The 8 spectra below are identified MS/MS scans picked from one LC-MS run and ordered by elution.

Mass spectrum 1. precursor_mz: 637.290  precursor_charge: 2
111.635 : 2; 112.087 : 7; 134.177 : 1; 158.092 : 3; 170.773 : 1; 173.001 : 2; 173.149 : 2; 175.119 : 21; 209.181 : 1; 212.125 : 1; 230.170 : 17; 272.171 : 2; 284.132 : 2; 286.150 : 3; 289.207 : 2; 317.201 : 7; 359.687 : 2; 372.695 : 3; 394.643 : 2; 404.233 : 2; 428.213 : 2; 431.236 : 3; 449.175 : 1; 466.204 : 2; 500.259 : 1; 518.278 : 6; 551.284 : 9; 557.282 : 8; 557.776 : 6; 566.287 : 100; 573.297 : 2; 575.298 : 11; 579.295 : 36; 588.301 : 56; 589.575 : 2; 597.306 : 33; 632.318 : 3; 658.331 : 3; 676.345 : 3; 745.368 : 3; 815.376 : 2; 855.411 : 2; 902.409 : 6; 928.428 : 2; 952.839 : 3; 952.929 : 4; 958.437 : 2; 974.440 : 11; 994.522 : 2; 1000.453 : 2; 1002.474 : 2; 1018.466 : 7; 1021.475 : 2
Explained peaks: 588.30 precursor-H3PO4²⁺; 175.12 y1; 230.17 cleaved tag; 575.30 b4; 557.28 b4-H2O; 112.09 imm R-NH3; 317.20 b1; 518.28 b3; 658.33 b5-H2O; 676.35 b5; 286.15 y2-NH3; 431.24 y3; 158.09 y1-NH3; 745.37 b6-H3PO4; 289.21 a1; 404.23 b2
Top hit: [TMT6plex]-SSNGTS[Phospho]QQR
Conf.: high
Theoretical neutral mass: 1272.5662 Da

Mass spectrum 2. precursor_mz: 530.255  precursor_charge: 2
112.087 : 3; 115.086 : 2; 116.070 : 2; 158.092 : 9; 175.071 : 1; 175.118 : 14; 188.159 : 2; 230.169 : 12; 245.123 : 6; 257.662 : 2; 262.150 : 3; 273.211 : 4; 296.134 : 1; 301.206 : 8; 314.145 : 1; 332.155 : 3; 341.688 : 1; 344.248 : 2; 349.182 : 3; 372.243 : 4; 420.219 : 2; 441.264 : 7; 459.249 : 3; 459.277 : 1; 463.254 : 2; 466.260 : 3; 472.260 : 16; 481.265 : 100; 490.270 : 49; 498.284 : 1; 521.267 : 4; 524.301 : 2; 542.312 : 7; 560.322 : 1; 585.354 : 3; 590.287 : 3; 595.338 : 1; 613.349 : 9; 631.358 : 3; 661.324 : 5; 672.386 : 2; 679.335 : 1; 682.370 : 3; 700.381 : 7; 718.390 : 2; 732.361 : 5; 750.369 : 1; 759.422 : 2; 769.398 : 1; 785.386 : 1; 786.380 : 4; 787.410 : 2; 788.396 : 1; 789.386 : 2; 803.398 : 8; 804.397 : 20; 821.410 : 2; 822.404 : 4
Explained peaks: 481.27 precursor-H3PO4²⁺; 175.12 y1; 230.17 cleaved tag; 613.35 b5-H3PO4; 158.09 y1-NH3; 301.21 b1; 700.38 b6-H3PO4; 542.31 b4-H3PO4; 441.26 b3-H3PO4; 245.12 y2-NH3; 661.32 y7-H3PO4; 372.24 b2; 521.27 y5; 273.21 a1; 112.09 imm R-NH3; 349.18 y3; 590.29 y6-H3PO4; 262.15 y2; 332.16 y3-NH3; 787.41 b7-H3PO4; 420.22 y4; 344.25 a2; 175.07 int SS
Top hit: [TMT6plex]-AAS[Phospho]TASSR
Conf.: fairly high
Alternatives: [TMT6plex]-AAST[Phospho]ASSR (very low)
These differ only in where the modification sits.
Theoretical neutral mass: 1058.4960 Da

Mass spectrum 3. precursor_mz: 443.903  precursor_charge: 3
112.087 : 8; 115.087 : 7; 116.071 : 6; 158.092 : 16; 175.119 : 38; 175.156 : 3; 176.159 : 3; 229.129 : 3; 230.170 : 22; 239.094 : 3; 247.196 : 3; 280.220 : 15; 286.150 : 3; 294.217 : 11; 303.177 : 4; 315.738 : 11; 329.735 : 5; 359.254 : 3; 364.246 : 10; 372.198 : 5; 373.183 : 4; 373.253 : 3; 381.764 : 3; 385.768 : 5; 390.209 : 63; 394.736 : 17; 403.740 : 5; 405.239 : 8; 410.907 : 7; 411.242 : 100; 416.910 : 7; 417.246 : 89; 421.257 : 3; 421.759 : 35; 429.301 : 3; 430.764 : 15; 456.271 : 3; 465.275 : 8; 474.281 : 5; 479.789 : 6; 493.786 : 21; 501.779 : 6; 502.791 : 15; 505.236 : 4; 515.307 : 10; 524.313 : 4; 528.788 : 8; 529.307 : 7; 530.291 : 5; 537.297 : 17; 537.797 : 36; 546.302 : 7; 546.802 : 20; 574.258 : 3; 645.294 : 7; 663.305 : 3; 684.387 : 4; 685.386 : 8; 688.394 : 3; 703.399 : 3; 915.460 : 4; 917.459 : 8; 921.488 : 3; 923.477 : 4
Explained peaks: 411.24 precursor-H3PO4³⁺; 390.21 y4; 175.12 y1; 421.76 b4-H3PO4²⁺; 230.17 cleaved tag; 493.79 b6-H3PO4²⁺; 158.09 y1-NH3; 294.22 b1²⁺; 364.25 b3-H3PO4²⁺; 112.09 imm R-NH3; 465.28 b5-H3PO4²⁺; 529.31 b7-H3PO4²⁺; 645.29 y7-H3PO4; 329.74 b2²⁺; 372.20 y4-H2O; 303.18 y3; 505.24 y5; 373.18 y4-NH3; 229.13 y2-NH3; 574.26 y6-H3PO4; 286.15 y3-NH3
Top hit: [TMT6plex]-K[TMT6plex]AS[Phospho]DSGAR
Conf.: high
Theoretical neutral mass: 1328.6855 Da

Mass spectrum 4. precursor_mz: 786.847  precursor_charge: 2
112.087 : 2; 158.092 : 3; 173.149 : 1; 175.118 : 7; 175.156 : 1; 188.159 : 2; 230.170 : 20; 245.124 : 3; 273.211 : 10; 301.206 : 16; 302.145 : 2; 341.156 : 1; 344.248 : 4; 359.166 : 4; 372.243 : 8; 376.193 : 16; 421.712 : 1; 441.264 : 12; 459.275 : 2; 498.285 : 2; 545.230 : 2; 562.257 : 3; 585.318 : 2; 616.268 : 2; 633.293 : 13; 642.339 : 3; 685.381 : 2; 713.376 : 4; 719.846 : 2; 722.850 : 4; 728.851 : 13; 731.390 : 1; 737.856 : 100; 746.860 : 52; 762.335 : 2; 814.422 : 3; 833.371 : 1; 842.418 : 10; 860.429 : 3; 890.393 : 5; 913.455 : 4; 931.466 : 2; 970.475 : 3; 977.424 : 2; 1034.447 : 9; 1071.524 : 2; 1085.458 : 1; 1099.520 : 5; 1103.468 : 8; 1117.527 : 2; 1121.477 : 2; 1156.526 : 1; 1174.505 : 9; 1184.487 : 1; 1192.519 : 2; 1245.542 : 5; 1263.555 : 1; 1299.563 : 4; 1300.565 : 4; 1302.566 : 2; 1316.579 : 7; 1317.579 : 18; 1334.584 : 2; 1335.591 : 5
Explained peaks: 737.86 precursor-H3PO4²⁺; 230.17 cleaved tag; 301.21 b1; 376.19 y4; 633.29 y7; 441.26 b3-H3PO4; 273.21 a1; 842.42 b8-H3PO4; 1174.51 y14-H3PO4; 1034.45 y12; 372.24 b2; 1103.47 y13-H3PO4; 175.12 y1; 1099.52 b11-H3PO4; 890.39 y10; 713.38 b7-H3PO4; 359.17 y4-NH3; 344.25 a2; 913.46 b9-H3PO4; 158.09 y1-NH3; 642.34 b6-H3PO4; 245.12 y2-NH3; 970.48 b10-H3PO4; 562.26 y6; 977.42 y11; 112.09 imm R-NH3; 585.32 b5-H3PO4; 302.15 y3-NH3; 498.29 b4-H3PO4; 545.23 y6-NH3; 762.34 y8; 616.27 y7-NH3; 833.37 y9
Top hit: [TMT6plex]-AAS[Phospho]GSGAEAGEGGSR
Conf.: high
Theoretical neutral mass: 1571.6780 Da

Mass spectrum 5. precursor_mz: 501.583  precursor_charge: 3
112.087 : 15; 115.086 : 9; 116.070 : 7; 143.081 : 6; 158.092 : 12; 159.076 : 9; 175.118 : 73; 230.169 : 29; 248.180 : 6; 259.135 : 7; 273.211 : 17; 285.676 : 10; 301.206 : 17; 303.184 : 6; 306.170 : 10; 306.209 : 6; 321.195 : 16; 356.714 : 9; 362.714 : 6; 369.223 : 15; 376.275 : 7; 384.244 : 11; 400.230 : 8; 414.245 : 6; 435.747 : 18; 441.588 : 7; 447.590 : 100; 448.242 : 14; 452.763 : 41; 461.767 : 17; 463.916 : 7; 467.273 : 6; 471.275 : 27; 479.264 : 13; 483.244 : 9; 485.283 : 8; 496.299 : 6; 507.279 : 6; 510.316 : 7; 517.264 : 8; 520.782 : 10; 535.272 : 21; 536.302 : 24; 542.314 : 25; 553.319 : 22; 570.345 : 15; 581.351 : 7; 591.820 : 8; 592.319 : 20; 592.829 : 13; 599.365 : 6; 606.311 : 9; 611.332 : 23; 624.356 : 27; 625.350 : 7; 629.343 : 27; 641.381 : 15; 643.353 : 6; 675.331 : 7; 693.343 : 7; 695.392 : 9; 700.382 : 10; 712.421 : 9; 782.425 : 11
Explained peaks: 175.12 y1; 230.17 cleaved tag; 629.34 b5-CH4SO; 471.28 b3-CH4SO; 542.31 b4-CH4SO; 535.27 b3; 435.75 y9-H3PO4²⁺; 273.21 a1; 301.21 b1; 321.20 y6-H3PO4²⁺; 570.35 y5-H3PO4; 112.09 imm R-NH3; 641.38 y6-H3PO4; 448.24 b2; 479.26 y10-H3PO4²⁺; 158.09 y1-NH3; 384.24 b2-CH4SO; 285.68 y5-H3PO4²⁺; 700.38 b6-CH4SO; 356.71 y7-H3PO4²⁺; 606.31 b4; 712.42 y7-H3PO4; 400.23 y8-H3PO4²⁺; 517.26 b3-H2O; 693.34 b5; 675.33 b5-H2O; 507.28 a3
Top hit: [TMT6plex]-AM[Oxidation]SASAAGS[Phospho]LRR
Conf.: high
Theoretical neutral mass: 1501.7275 Da

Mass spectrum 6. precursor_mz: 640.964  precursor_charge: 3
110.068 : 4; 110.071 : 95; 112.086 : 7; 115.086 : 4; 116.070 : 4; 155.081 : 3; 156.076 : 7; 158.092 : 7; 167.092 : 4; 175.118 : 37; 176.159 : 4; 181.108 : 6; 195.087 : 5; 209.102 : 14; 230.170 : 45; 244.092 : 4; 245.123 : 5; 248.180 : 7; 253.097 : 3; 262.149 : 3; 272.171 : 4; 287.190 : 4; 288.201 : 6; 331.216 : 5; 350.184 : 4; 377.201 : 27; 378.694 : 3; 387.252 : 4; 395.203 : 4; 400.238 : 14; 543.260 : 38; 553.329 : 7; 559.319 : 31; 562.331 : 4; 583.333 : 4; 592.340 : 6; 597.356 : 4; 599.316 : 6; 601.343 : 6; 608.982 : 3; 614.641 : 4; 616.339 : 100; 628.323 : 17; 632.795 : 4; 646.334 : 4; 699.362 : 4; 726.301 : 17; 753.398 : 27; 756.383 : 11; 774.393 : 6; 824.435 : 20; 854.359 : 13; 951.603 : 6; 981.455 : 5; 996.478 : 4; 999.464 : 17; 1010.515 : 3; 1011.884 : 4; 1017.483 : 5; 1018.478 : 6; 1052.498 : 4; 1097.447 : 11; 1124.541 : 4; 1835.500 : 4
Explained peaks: 616.34 y6; 110.07 imm H; 230.17 cleaved tag; 175.12 y1; 559.32 y5; 753.40 y7; 377.20 y7²⁺; 824.44 y8; 628.32 b6-H3PO4; 726.30 b6; 999.46 b11-H3PO4; 400.24 b2-H3PO4; 209.10 int AH; 854.36 b8; 1097.45 b11; 756.38 b8-H3PO4; 158.09 y1-NH3; 112.09 imm R-NH3; 181.11 int AH-CO; 599.32 y6-NH3; 195.09 int HG; 331.22 b1; 245.12 y2-NH3; 1124.54 y12; 996.48 y10; 699.36 b7-H3PO4; 167.09 int HG-CO; 244.09 int AGD; 632.80 b14-H3PO4²⁺; 262.15 y2; 155.08 int GP
Top hit: [TMT6plex]-TS[Phospho]GGGGAGAGDAHGPSLSR
Conf.: fairly high
Theoretical neutral mass: 1919.8690 Da

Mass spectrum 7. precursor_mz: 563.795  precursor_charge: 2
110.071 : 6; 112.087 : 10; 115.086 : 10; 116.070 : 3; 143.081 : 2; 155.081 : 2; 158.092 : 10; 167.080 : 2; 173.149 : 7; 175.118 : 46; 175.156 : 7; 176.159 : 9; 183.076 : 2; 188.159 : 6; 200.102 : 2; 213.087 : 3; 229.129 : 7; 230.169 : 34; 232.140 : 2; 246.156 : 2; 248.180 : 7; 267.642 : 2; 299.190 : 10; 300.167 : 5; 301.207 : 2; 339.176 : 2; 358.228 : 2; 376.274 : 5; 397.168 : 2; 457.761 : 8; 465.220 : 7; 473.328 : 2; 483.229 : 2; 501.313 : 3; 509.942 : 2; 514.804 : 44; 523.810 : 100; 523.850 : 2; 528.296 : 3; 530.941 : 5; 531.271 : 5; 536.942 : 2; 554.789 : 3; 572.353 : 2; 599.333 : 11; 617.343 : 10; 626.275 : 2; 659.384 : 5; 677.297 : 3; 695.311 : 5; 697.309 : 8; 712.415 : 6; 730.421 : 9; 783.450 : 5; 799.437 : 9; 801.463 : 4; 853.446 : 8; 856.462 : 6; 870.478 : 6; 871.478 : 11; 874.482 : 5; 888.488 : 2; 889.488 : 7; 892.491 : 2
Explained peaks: 175.12 y1; 514.80 precursor-H3PO4²⁺; 230.17 cleaved tag; 599.33 b5-H3PO4; 158.09 y1-NH3; 112.09 imm R-NH3; 730.42 y8; 697.31 b5; 229.13 y2-NH3; 712.42 b6-H3PO4; 300.17 y3-NH3; 659.38 y7; 783.45 b7-H3PO4; 554.79 precursor-H2O²⁺; 501.31 y5; 528.30 b4-H3PO4; 397.17 b1; 572.35 y6; 246.16 y2; 626.28 b4
Top hit: [TMT6plex]-S[Phospho]ASAALAAR
Conf.: high
Theoretical neutral mass: 1125.5746 Da

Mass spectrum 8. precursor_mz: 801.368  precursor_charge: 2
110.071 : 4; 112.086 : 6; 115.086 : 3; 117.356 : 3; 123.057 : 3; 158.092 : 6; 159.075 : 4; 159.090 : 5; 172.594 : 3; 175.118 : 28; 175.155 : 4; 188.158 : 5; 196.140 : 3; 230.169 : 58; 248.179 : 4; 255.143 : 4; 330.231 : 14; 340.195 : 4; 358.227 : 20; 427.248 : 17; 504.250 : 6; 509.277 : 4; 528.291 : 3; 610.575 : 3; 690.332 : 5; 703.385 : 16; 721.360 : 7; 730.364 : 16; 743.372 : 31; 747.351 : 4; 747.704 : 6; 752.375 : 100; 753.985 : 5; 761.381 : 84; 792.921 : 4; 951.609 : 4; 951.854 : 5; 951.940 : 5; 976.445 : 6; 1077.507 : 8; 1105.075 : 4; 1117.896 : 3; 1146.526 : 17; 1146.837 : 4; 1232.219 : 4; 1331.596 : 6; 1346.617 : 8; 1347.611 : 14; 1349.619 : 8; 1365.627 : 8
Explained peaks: 752.38 precursor-H3PO4²⁺; 230.17 cleaved tag; 175.12 y1; 358.23 b1; 427.25 b2-H3PO4; 1146.53 y12-H3PO4; 330.23 a1; 1077.51 y11; 976.45 y10; 504.25 y6; 112.09 imm R-NH3; 158.09 y1-NH3; 690.33 y7; 159.09 imm W; 747.35 y8; 159.08 int GT; 528.29 b3-H3PO4
Top hit: [TMT6plex]-QS[Phospho]TTQGWGGGGTR
Conf.: high
Theoretical neutral mass: 1600.7198 Da

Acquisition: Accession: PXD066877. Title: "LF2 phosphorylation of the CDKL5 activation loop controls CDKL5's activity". In terms of species, the sample is from Chlamydomonas reinhardtii. Experimental condition: method: TMT 6-plex, Q Exactive Plus. The peptides result from digestion with trypsin. Fragmentation = HCD.